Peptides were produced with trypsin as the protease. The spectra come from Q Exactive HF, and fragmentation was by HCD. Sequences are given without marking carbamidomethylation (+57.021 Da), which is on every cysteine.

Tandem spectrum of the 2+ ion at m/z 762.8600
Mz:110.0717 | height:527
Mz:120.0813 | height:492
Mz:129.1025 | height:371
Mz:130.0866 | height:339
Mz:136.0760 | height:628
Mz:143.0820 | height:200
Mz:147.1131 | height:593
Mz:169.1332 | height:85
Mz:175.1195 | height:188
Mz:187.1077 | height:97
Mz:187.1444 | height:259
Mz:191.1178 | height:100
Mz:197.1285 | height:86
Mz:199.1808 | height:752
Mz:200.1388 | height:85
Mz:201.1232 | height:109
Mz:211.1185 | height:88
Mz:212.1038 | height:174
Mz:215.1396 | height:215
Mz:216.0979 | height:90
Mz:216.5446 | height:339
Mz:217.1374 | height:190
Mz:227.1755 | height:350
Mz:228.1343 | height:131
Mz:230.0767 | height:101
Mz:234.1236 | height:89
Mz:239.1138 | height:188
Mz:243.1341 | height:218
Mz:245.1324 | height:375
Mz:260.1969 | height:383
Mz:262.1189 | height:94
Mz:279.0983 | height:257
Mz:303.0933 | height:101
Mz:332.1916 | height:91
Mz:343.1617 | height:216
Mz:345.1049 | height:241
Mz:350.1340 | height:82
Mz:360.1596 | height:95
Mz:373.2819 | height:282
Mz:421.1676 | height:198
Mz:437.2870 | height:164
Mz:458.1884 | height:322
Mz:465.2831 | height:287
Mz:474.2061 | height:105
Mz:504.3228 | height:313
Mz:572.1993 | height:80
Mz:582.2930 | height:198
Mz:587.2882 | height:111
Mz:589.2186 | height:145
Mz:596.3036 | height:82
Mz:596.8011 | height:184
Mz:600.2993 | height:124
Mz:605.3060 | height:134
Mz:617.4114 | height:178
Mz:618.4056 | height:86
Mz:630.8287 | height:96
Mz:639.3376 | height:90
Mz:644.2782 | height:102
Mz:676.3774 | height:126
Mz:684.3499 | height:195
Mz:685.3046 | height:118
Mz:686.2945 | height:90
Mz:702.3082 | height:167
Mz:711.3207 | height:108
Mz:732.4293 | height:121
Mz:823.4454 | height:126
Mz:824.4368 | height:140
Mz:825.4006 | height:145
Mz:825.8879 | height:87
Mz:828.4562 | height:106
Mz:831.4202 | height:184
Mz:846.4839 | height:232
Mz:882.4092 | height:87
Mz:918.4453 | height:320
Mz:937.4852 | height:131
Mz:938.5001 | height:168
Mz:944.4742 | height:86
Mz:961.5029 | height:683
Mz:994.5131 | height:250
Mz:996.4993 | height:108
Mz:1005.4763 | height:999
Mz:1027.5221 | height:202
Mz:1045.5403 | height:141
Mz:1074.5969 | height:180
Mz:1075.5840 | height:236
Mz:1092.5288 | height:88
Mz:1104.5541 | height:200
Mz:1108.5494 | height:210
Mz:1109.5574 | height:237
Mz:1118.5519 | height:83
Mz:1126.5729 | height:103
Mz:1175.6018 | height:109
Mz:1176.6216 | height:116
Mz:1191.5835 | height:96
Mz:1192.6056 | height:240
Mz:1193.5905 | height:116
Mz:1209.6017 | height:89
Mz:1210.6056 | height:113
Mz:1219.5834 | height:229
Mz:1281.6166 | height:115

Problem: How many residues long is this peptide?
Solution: 13 amino acid residues.

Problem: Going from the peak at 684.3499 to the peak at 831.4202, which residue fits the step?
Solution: The gap comes to 147.0703. The residue that fits is phenylalanine (F), residue mass 147.0684.

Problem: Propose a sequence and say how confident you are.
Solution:
- AAYDVSSFSFFQR 0.99

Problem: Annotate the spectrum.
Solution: {"175.1195": "y1", "684.3499": "y5", "831.4202": "y6", "918.4453": "y7", "1005.4763": "y8", "1104.5541": "y9", "1219.5834": "y10", "143.0820": "b2", "421.1676": "b4", "120.0813": "F immonium", "136.0760": "Y immonium"}
Likely interfering peptide: IITHPNFNGNTLDNDIMLIK, charge 3, m/z 761.73; its peaks: y1 147.1131, b2 227.1755, y2 260.1969, y3 373.2819, b4 465.2831, y4 504.3228, y5 617.4114, b6 676.3774, b7 823.4454, y7 846.4839, y8 961.5029, b9 994.5131, y9 1074.5969, b11 1209.6017